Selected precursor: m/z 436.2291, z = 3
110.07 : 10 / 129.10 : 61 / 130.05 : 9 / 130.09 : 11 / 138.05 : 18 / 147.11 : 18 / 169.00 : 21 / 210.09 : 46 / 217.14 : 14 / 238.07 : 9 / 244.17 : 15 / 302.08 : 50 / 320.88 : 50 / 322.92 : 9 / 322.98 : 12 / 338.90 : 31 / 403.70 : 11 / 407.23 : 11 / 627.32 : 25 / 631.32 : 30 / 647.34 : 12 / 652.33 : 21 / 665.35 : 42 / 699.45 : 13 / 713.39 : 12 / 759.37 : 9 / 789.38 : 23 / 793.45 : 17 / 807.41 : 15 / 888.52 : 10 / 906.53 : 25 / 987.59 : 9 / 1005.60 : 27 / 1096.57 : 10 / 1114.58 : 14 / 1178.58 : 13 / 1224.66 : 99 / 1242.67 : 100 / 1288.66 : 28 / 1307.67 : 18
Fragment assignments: 129.10 is y1-H2O | 302.08 is b3 | 665.35 is y5 | 1005.60 is y8 | 906.53 is y7 | 147.11 is y1 | 793.45 is y6 | 130.09 is y1-NH3 | 1096.57 is b10-CH4SO | 110.07 is imm(H)
Best hit: N[Ammonia-loss]GM[Oxidation]VLKPHFHK
Chance of being right: 75%
Alternative assignments: nothing close
Precursor neutral mass: 1305.665 Da

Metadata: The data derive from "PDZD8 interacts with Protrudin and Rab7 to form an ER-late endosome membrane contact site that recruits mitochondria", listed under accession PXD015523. The sample was taken from Homo sapiens. Digested with trypsin. The instrument in this experiment was Q Exactive Plus. Fragment peaks have been charge-reduced to 1+ wherever their charge could be determined.